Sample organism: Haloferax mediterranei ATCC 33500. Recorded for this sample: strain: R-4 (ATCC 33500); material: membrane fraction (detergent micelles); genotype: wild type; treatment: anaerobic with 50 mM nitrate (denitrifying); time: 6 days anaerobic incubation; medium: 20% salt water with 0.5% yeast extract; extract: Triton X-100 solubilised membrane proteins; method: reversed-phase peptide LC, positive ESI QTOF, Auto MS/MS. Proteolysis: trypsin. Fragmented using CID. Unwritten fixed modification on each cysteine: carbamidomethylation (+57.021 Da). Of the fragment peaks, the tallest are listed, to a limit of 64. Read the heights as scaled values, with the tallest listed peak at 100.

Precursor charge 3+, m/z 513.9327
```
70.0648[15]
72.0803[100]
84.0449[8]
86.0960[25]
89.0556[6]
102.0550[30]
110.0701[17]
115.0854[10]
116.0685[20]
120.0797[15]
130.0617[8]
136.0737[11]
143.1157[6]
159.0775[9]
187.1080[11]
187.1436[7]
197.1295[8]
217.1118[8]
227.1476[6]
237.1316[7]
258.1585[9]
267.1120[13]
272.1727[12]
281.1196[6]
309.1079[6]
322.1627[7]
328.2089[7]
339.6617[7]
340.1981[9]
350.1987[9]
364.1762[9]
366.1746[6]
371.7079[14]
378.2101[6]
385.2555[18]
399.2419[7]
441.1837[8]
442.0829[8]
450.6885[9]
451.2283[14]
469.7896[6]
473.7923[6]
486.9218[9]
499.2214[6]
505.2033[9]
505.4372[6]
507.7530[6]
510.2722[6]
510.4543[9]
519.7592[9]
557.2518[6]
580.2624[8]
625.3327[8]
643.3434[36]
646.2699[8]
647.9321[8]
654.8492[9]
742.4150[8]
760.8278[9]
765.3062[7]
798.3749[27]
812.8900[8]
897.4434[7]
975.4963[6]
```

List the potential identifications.
  DVVHEFAVEEIRP | high

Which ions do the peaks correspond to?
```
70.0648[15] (immonium P)
72.0803[100] (immonium V)
84.0449[8] (immonium E-H2O)
86.0960[25] (immonium L/I)
89.0556[6] (unknown)
102.0550[30] (immonium E)
110.0701[17] (immonium H)
115.0854[10] (unknown)
116.0685[20] (y1)
120.0797[15] (immonium F)
130.0617[8] (unknown)
136.0737[11] (unknown)
143.1157[6] (unknown)
159.0775[9] (unknown)
187.1080[11] (a2)
187.1436[7] (unknown)
197.1295[8] (unknown)
217.1118[8] (b4-H2O++)
227.1476[6] (unknown)
237.1316[7] (unknown)
258.1585[9] (unknown)
267.1120[13] (unknown)
272.1727[12] (y2)
281.1196[6] (unknown)
309.1079[6] (unknown)
322.1627[7] (unknown)
328.2089[7] (unknown)
339.6617[7] (unknown)
340.1981[9] (unknown)
350.1987[9] (unknown)
364.1762[9] (b6++)
366.1746[6] (VHE internal)
371.7079[14] (y6++)
378.2101[6] (unknown)
385.2555[18] (y3)
399.2419[7] (unknown)
441.1837[8] (unknown)
442.0829[8] (unknown)
450.6885[9] (unknown)
451.2283[14] (b4)
469.7896[6] (unknown)
473.7923[6] (unknown)
486.9218[9] (unknown)
499.2214[6] (unknown)
505.2033[9] (unknown)
505.4372[6] (unknown)
507.7530[6] (unknown)
510.2722[6] (unknown)
510.4543[9] (unknown)
519.7592[9] (unknown)
557.2518[6] (unknown)
580.2624[8] (b5)
625.3327[8] (y5-H2O)
643.3434[36] (y5)
646.2699[8] (unknown)
647.9321[8] (unknown)
654.8492[9] (unknown)
742.4150[8] (y6)
760.8278[9] (unknown)
765.3062[7] (unknown)
798.3749[27] (b7)
812.8900[8] (unknown)
897.4434[7] (b8)
975.4963[6] (unknown)
```

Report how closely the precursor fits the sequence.
The m/z calculates to 513.9316, so the error is +2.2 ppm.

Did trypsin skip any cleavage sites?
None were missed.

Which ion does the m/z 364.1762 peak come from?
Ion b6++ is the peak at m/z 364.1762: the first 6 residues (DVVHEF), charge 2+.